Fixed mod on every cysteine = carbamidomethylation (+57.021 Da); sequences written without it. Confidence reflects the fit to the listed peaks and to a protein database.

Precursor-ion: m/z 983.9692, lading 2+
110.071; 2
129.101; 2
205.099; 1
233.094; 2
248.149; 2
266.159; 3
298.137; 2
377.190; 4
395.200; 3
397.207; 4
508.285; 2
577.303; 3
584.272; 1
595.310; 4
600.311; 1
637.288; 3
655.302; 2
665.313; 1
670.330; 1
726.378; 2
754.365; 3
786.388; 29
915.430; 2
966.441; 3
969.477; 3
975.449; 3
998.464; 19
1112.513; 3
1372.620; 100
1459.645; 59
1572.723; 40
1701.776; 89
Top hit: HKELSPYNPDWYYVR (high)
PTMs: none
Chemical formula: C93H127N23O25
Monoisotopic mass: 1965.9373 Da
Mass error: -6.9 ppm
Bond coverage: 9 of 14
Residues whose order the peaks leave open: P6-Y7, P9-D10, Y12-R15
Fragment annotation:
- 1372.62: y10+
- 1701.78: y13+
- 1459.65: y11+
- 1572.72: y12+
- 786.39: y5+
- 998.46: y7+
- 595.31: b5+
- 377.19: b3-H2O+
- 266.16: b2+
- 395.20: b3+
- 1112.51: y8+
- 577.30: b5-H2O+
- 969.48: b8+
- 975.45: parent-NH3++
- 110.07: immonium H
- 508.29: b4+
- 248.15: b2-H2O+
- 915.43: y14++
- 600.31: y4+

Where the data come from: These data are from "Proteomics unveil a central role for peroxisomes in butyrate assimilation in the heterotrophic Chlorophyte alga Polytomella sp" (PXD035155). The sample originates from Polytomella sp. SAG 198.80. Sample conditions: strain: SAG 198.80; material: cells; medium: HAP medium with acetate (1 gC/L); time: exponential growth phase. Digested with trypsin. Analysis was carried out on Q Exactive HF.